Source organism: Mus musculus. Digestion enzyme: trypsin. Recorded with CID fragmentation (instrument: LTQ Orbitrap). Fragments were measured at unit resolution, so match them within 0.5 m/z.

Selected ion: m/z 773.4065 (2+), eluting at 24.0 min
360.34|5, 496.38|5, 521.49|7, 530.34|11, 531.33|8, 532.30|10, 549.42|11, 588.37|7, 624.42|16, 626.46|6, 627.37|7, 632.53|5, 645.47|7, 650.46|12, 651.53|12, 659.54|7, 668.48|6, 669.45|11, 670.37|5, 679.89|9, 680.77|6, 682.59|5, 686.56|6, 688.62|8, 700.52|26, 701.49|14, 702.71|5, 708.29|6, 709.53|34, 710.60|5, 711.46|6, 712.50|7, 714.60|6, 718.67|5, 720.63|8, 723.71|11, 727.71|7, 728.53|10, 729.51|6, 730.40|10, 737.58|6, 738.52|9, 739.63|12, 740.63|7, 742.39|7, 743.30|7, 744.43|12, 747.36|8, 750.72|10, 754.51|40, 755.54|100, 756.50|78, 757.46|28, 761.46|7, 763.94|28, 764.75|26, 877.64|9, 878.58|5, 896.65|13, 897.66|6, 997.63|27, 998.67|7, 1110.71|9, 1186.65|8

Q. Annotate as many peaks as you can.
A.
y3	360.34
y6	669.45
y9	896.65
y10	997.63
y11	1110.71
y12^2	624.42
y13^2	688.62
b5	549.42
b6	650.46
b9	877.64
b12	1186.65
b14^2	700.52
b6-H2O	632.53
b8-NH3	761.46
a5	521.49
y5 or b5-NH3	532.30
y6 13C	670.37
y9 13C	897.66
y10 13C	998.67

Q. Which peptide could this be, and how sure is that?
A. {"VAQHLTGAVHGDNVK": "99%"}